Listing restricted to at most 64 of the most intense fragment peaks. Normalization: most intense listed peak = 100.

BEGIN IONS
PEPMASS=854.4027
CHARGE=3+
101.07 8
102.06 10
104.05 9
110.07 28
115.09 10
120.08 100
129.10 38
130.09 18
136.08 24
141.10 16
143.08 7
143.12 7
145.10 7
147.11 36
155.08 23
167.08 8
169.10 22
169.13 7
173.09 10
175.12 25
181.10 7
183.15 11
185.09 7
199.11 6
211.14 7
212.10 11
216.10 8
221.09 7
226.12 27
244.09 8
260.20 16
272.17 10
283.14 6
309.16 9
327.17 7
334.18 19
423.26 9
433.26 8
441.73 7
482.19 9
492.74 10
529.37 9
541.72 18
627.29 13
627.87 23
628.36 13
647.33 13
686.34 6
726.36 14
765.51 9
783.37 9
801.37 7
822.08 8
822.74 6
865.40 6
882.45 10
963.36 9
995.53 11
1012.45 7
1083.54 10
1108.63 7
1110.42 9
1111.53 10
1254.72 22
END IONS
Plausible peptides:
  AAS[+79.9663]NARS[+79.9663]EGGFVPGATYHVGVLLK, 90%
Modified residues: phosphorylation on S3 and phosphorylation on S7 | Formula: C107H171N31O38P2 | Mass error: -0.5 ppm | Matched intensity: 48% | Cleavages seen: 6 of 23 | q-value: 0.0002 | Protein: Oxysterol binding protein (NCU04610, Q1K6B0) | Protein positions: 205-228 | Species: Neurospora crassa | Order taken from the database: S3-V12, P13-Y17, H18-V19, G20-L22
Annotated peaks:
mz,ion
120.08,Imm-F
129.10,y1-H2O
147.11,y1
110.07,Imm-H
226.12,int(PGA)
136.08,Imm-Y
627.87,y12++
1254.72,y12
130.09,y1-NH3
260.20,y2
212.10,b3-H3PO4
115.09,a2
102.06,Imm-E
765.51,y7
482.19,b10-H3PO4++
529.37,y5
963.36,b10-H3PO4
244.09,int(EGG)
327.17,int(PGAT)
143.08,b2

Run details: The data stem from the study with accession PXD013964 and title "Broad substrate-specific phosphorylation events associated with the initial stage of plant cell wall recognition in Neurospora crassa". The sample was obtained from Neurospora crassa. Sample conditions: strain: FGSC 2489; genotype: wild type; medium: Vogel's salts, pre-grown on 2% sucrose; treatment: D-glucose; dose: 2 mM; time: 2 minute; extract: IMAC phosphopeptide enrichment. The protease here was trypsin. Instrument of acquisition: Q Exactive.